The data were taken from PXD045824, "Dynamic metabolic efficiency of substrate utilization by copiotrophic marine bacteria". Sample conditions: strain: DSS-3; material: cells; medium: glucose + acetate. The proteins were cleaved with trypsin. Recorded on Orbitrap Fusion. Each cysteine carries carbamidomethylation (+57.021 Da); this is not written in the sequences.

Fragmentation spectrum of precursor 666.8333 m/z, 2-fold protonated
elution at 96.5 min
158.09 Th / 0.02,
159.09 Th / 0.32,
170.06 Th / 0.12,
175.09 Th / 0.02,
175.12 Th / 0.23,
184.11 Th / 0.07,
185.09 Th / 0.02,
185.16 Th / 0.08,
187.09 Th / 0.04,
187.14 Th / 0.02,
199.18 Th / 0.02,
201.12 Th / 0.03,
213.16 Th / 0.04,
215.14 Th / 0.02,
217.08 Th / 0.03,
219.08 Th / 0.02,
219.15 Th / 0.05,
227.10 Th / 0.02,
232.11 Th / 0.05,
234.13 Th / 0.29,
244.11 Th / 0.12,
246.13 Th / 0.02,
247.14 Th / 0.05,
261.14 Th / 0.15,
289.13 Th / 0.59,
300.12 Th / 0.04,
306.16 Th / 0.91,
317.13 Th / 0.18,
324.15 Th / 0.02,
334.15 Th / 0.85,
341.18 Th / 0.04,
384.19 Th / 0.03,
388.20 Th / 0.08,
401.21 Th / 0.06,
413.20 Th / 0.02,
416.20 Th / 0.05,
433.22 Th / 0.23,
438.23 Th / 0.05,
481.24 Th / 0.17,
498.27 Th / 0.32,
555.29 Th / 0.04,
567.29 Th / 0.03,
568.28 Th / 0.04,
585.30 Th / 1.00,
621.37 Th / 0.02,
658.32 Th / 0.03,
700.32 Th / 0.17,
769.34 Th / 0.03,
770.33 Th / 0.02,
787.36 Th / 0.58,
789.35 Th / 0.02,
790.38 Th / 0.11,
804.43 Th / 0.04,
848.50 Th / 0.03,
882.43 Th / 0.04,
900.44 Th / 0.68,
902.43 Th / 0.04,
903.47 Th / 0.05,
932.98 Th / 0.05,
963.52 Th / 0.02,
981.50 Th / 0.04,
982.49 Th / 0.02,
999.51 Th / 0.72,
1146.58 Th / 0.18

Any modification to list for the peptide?
No modification to report.

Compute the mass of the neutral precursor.
Computed: 1331.652 Da. Method: (m/z − 1.00728) × 2.

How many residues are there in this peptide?
Residues: 11.

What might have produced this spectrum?
#1 WFVLSDSPPER, probability 99%

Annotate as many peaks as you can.
158.09  y1-NH3+
159.09  Imm-W
175.12  y1+
185.09  internal SP
185.16  internal VL-CO
201.12  internal LS
213.16  internal VL
219.15  internal FV-CO
227.10  internal PE
247.14  internal FV
300.12  internal DSP
306.16  a2+
324.15  internal PPE
334.15  b2+
384.19  y3-NH3+
401.21  y3+
433.22  b3+
481.24  y4-NH3+
498.27  y4+
567.29  y5-H2O+
568.28  y5-NH3+
585.30  y5+
658.32  precursor-NH3++
700.32  y6+
769.34  y7-H2O+
770.33  y7-NH3+
787.36  y7+
882.43  y8-H2O+
900.44  y8+
981.50  y9-H2O+
982.49  y9-NH3+
999.51  y9+
1146.58  y10+

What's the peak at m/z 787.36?
At m/z 787.36 the ion is y7+, which denotes the last 7 residues (SDSPPER), charge 1+.

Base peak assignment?
The m/z 585.30 peak is y5+, meaning the last 5 residues (SPPER), charge 1+.